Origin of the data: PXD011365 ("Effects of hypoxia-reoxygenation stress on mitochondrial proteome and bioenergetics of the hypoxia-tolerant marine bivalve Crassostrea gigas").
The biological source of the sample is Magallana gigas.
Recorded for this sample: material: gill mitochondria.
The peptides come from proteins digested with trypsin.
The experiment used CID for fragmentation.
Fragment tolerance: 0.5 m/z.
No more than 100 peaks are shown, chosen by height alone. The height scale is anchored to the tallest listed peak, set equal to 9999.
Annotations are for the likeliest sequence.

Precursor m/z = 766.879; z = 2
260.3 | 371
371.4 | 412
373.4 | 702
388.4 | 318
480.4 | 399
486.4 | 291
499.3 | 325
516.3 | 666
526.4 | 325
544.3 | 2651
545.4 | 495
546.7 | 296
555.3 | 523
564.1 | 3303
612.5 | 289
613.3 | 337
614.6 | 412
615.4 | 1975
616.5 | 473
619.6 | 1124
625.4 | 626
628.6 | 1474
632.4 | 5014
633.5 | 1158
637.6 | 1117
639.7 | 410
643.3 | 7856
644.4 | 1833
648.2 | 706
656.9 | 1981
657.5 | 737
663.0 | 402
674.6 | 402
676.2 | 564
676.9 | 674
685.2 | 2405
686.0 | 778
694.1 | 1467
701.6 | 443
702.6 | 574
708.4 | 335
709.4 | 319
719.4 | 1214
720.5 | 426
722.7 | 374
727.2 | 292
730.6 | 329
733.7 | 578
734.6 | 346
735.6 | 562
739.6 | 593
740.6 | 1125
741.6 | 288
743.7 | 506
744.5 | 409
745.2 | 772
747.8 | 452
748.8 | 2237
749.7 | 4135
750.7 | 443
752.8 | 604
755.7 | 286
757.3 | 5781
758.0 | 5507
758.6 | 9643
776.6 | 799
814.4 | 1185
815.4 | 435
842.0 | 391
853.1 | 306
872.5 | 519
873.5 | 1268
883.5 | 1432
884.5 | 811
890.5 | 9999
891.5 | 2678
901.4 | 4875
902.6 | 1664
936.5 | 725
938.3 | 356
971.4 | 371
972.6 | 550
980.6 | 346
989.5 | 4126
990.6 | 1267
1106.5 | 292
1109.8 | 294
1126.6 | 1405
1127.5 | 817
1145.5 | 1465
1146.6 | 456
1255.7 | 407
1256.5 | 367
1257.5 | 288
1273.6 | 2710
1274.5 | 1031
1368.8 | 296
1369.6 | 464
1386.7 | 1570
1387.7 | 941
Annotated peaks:
m/z 260.3: y2
m/z 388.4: y3
m/z 516.3: a5
m/z 544.3: b5
m/z 545.4: b5 M+1
m/z 564.1: y10^2
m/z 615.4: y5-NH3
m/z 616.5: y5-NH3 M+1
m/z 619.6: y11-H2O^2
m/z 625.4: b6-H2O
m/z 632.4: y5
m/z 633.5: y5 M+1
m/z 637.6: b12^2
m/z 643.3: b6
m/z 644.4: b6 M+1
m/z 656.9: y12^2
m/z 694.1: b13^2
m/z 719.4: y6
m/z 720.5: y6 M+1
m/z 757.3: b7
m/z 758.0: parent-H2O^2
m/z 814.4: b8
m/z 815.4: b8 M+1
m/z 872.5: y8-H2O
m/z 873.5: y8-NH3
m/z 883.5: b9-H2O
m/z 884.5: b9-H2O M+1
m/z 890.5: y8
m/z 891.5: y8 M+1
m/z 901.4: b9
m/z 902.6: b9 M+1
m/z 972.6: y9-NH3
m/z 989.5: y9
m/z 990.6: y9 M+1
m/z 1126.6: y10
m/z 1145.5: b11
m/z 1146.6: b11 M+1
m/z 1255.7: y11
m/z 1273.6: b12
m/z 1274.5: b12 M+1
m/z 1386.7: b13
m/z 1387.7: b13 M+1
Interpretation: YGGEHVNGSPFQLK [0.99]
Modified residues: none
Intensity explained: 66%
Bond coverage: 11 of 13
Neutral mass: 1531.743 Da
Stretches of unproven order: Y1-G2, P10-F11